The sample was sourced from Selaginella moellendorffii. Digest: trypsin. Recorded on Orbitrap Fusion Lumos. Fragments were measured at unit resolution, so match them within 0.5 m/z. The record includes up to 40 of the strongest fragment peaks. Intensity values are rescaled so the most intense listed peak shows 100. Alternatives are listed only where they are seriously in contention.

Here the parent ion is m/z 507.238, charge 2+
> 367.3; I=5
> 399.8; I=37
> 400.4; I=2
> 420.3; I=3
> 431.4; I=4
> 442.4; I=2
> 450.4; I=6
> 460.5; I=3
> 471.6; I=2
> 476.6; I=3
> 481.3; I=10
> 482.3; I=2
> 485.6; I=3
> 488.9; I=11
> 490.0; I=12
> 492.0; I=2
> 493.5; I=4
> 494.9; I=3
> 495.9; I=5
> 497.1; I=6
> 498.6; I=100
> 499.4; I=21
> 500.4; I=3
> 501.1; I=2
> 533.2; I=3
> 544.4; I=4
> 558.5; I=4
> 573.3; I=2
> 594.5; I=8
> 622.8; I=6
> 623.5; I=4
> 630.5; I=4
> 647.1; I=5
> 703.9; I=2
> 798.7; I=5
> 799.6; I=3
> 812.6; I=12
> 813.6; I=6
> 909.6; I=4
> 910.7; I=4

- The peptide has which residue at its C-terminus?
  Residue: lysine (K).

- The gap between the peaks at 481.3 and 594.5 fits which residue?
  Difference 113.2, in line with leucine or isoleucine (L/I) (residue mass 113.1).

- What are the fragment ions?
  367.3 = y3 +YGK | 481.3 = y4 +N | 594.5 = y5 +L | 812.6 = y6 +W(diox) | 420.3 = b3 +NSW(diox) | 533.2 = b4 +L | 498.6 = parent-H2O++ | 482.3 = y4 isotope | 813.6 = y6 isotope

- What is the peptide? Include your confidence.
  #1 NSW(diox)LNYGK (confidence 90%)

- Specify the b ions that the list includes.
  b3 and b4.

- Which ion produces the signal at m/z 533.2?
  The peak at m/z 533.2 is the ion b4, which here means the first 4 residues (NSWL), charge 1+.

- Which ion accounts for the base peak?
  The ion parent-H2O++ gives the peak at m/z 498.6; it corresponds to the whole peptide after loss of water.

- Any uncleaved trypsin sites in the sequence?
  Missed cleavages: none.